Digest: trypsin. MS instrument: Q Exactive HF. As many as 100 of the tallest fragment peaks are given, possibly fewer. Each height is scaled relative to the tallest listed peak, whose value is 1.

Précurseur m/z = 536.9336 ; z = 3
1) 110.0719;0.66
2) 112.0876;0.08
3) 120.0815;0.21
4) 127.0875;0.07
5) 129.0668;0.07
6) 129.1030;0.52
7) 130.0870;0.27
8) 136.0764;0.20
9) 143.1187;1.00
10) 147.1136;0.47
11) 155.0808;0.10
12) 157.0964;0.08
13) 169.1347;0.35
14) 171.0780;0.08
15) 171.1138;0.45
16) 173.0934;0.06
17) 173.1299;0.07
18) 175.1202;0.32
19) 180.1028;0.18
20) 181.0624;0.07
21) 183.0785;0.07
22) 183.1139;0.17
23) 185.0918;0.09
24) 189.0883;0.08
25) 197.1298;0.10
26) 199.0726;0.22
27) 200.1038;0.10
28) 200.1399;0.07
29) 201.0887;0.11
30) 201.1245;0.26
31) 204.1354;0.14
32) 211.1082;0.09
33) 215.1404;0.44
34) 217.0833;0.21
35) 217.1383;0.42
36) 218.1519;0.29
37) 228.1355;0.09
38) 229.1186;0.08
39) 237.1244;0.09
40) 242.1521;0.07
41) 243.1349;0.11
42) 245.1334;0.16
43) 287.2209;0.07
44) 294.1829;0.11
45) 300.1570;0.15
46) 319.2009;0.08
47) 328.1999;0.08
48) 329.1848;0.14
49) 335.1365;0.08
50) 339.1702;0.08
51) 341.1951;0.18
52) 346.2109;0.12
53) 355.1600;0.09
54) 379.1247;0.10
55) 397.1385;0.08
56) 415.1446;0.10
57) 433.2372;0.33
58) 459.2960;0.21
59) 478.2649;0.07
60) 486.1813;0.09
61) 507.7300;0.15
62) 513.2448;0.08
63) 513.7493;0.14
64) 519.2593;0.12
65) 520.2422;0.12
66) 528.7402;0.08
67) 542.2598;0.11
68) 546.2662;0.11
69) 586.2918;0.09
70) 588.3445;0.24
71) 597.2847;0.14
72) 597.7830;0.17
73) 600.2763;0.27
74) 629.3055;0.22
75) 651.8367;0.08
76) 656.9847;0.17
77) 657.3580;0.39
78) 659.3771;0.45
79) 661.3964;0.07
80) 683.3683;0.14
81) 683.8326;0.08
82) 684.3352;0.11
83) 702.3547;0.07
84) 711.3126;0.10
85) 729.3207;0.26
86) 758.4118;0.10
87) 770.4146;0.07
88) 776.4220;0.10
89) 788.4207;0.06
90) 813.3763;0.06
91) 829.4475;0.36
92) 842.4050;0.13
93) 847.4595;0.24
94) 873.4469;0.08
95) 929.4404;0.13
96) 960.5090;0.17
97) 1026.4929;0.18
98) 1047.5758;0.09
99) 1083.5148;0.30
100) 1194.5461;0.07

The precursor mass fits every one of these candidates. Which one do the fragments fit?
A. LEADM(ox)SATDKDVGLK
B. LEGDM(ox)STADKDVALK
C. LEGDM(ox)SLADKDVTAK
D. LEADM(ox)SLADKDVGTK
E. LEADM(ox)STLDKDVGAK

Answer: C
The b and y ion matches total 3 for A, 5 for B, 10 for C, 3 for D and 5 for E.

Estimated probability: 99%
Annotated peaks: 129.10: y1-H2O | 130.09: y1-NH3 | 147.11: y1 | 200.14: y2-H2O | 201.12: y2-NH3 | 215.14: a2 | 218.15: y2 | 243.13: b2 | 300.16: b3 | 319.20: y3 | 651.84: y13-CH4SO^2+ | 661.40: y6 | 683.83: y13^2+ | 684.34: y13^2+ 13C | 758.41: y7-H2O | 776.42: y7 | 829.45: y8-H2O | 847.46: y8 | 1047.58: y10